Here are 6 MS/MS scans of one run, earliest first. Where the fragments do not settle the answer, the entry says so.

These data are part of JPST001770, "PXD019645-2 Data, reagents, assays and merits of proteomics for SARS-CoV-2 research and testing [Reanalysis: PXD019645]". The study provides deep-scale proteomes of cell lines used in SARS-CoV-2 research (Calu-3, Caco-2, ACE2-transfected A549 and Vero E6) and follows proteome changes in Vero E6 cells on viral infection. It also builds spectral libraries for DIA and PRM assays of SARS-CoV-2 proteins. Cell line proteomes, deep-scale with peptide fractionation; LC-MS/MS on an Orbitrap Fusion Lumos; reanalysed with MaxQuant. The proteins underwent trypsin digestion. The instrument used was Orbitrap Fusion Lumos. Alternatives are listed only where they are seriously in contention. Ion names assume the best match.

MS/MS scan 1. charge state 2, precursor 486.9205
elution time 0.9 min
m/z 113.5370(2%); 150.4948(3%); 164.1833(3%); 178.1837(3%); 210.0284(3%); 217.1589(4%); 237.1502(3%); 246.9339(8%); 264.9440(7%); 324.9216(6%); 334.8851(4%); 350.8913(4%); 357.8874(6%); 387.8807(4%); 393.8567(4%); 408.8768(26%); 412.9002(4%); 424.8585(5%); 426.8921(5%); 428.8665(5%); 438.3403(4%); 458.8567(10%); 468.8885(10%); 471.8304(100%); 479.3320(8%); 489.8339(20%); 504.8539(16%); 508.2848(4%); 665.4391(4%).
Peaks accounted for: no ion series assigned
Top hit: none found

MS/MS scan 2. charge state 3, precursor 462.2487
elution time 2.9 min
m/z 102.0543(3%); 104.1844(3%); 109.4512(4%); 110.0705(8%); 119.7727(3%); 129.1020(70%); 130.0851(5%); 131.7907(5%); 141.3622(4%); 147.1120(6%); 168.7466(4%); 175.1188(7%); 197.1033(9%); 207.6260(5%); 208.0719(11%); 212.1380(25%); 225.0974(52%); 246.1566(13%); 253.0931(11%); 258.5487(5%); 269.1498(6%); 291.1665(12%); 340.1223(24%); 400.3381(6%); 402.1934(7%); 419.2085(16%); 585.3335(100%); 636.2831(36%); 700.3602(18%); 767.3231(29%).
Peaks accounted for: no ion series assigned
Top hit: unidentified

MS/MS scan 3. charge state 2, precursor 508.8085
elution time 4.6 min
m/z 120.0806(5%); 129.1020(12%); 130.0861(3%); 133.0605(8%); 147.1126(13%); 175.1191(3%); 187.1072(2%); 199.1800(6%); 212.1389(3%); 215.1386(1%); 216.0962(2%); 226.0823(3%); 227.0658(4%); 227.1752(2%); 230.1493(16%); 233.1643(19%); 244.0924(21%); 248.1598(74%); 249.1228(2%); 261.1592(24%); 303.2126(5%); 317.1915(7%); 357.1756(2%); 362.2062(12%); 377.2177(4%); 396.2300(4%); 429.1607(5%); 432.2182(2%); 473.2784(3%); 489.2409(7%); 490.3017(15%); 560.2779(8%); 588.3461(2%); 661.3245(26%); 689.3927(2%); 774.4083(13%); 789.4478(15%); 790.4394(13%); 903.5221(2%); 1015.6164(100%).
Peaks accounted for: 175.1191 -> y1 +R; 303.2126 -> y2 +K; 588.3461 -> y5 +AVD; 689.3927 -> y6 +T; 790.4394 -> y7 +T; 903.5221 -> y8 +I; 227.1752 -> b2 +II; 199.1800 -> a2
Top hit: IITTAVDKR (confidence 0.90)
Mods: none
Stretches of unproven order: A5-D7

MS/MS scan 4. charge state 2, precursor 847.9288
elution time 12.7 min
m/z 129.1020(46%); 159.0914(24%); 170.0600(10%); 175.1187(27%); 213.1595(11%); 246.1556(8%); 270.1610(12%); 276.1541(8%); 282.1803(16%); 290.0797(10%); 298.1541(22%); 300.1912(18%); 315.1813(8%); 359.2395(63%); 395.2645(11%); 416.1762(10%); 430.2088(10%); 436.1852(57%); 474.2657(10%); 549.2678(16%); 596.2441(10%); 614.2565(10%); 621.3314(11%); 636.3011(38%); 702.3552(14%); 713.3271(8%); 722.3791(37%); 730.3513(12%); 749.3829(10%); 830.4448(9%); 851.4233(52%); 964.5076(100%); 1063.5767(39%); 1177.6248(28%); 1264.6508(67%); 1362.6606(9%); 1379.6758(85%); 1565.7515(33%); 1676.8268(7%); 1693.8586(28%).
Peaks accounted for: no ion series assigned
Top hit: none found

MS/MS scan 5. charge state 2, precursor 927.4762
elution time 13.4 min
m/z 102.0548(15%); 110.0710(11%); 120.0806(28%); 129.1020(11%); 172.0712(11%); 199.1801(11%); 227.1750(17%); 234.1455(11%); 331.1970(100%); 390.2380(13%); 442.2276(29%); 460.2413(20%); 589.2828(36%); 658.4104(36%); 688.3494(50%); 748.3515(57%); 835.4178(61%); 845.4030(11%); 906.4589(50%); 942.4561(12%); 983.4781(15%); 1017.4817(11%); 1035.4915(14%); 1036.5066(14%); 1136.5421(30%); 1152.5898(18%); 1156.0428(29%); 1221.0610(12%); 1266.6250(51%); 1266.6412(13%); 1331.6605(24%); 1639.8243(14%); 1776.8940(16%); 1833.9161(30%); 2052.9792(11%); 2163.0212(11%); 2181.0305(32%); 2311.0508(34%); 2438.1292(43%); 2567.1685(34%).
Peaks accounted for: no ion series assigned
Top hit: unassigned

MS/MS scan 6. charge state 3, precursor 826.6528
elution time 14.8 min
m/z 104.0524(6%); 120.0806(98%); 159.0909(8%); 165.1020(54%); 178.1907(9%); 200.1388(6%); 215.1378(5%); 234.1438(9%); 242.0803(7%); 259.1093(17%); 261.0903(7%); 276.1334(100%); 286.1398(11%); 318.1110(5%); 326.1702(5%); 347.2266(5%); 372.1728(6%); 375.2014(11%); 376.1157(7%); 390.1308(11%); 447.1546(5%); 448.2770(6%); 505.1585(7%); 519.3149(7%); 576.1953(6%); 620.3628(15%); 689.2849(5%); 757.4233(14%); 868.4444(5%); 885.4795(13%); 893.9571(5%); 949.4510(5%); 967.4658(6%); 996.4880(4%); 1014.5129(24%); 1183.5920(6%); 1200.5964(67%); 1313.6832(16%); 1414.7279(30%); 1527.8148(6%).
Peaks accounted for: no ion series assigned
Top hit: unassigned
Seems to contain ions of: FQVADMEELTIWEQHTATLSK (3+, m/z 826.41): 234.1438 -> y2; 276.1334 -> b2; 347.2266 -> y3; 375.2014 -> b3; 448.2770 -> y4; 519.3149 -> y5; 620.3628 -> y6; 757.4233 -> y7; 885.4795 -> y8; 1200.5964 -> y10; 1313.6832 -> y11; 1414.7279 -> y12; 1527.8148 -> y13